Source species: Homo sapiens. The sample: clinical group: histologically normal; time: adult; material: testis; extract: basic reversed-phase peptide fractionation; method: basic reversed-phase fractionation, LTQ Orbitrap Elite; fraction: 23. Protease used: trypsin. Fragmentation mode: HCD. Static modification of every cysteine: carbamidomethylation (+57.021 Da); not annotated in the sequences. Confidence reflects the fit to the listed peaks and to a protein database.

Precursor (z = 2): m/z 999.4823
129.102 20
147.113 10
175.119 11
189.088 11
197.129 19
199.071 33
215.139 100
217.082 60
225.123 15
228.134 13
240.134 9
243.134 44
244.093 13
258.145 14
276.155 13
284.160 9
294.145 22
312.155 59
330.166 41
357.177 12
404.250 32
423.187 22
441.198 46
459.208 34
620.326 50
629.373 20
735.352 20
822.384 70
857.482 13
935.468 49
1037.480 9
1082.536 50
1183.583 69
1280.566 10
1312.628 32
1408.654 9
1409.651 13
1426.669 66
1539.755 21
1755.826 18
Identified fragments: a2 215.139, y7 822.384, y10 1183.583, y12 1426.669, int(SE) 217.082, b3-H2O 312.155, y9 1082.536, y5 620.326, y8 935.468, b4-H2O 441.198, b2 243.134, b3 330.166, b4 459.208, int(SE-H2O) 199.071, y11 1312.628, y3 404.250, y13 1539.755, y1-H2O 129.102, y6 735.352, y15 1755.826, b2-H2O 225.123, y2-H2O 258.145, y2 276.155, int(LN) 228.134, y12-NH3 1409.651, int(NE) 244.093, int(ELN) 357.177, int(SE-CO) 189.088, y1 147.113, y12-H2O 1408.654
Possible sequences:
* EISELNETFLSDSEKEK (0.99)
PTMs: none
Chemical formula: C85H136N20O35
Calculated monoisotopic mass: 1996.9477 Da
Intensity explained: 88%
From protein: GRIP and coiled-coil domain-containing protein 2 (GCC2, Q8IWJ2)
Species: Homo sapiens
Order taken from the database: E1-I2, S13-E14